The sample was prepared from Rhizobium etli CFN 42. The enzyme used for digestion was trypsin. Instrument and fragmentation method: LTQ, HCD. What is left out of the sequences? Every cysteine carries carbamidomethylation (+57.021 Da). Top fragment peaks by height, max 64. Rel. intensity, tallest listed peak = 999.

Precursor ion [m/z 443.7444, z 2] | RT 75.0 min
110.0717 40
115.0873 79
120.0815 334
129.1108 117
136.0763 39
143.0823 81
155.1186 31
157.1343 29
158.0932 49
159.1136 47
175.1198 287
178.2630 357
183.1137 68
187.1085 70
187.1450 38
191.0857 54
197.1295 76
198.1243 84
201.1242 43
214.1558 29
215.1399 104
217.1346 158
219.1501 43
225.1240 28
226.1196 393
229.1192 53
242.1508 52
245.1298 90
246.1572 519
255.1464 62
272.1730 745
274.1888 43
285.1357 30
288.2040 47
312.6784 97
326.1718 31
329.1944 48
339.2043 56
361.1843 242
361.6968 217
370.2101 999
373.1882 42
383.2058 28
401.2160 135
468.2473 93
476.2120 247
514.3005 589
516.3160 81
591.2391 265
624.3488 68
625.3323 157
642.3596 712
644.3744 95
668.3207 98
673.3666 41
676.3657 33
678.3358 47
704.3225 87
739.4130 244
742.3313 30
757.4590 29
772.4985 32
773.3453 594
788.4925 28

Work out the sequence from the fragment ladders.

In neutral form, the 2+ precursor at m/z 443.7444 has a mass of 885.474 Da.

y series from the C-terminal end, starting value H2O + H+ (19.018):
y1 175.1198: +156.1020 = R
y2 272.1730: +97.0532 = P
y3 401.2160: +129.0430 = E
y4 514.3005: +113.0845 = L/I
y5 642.3596: +128.0591 = Q
y6 739.4130: +97.0534 = P
Last y -> MH+ (whole peptide): 147.07 = F

b ladder as read from the N-terminus, with a proton (1.007) as the base:
b2 245.1298: +244.1225 = maybe F + P, or L/I + M; order not shown
b3 373.1882: +128.0584 = Q

The peptide assignment is FPQIEPR, for which the calculated mass is 885.471 Da. Caveat: nothing in these steps tells L from I.

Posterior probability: 99%
Explained peaks:
mz,ion
120.0815,F immonium
158.0932,y1-NH3
175.1198,y1
198.1243,int(PQ-CO)
214.1558,int(QI-CO)
217.1346,a2
226.1196,int(PQ)
242.1508,int(QI)
245.1298,b2
255.1464,y2-NH3
272.1730,y2
312.6784,y5-H2O 2+
339.2043,int(PQI)
361.6968,y6-NH3 2+
370.2101,y6 2+
373.1882,b3
383.2058,y3-H2O
401.2160,y3
468.2473,int(PQIE)
514.3005,y4
624.3488,y5-H2O
625.3323,y5-NH3
642.3596,y5
739.4130,y6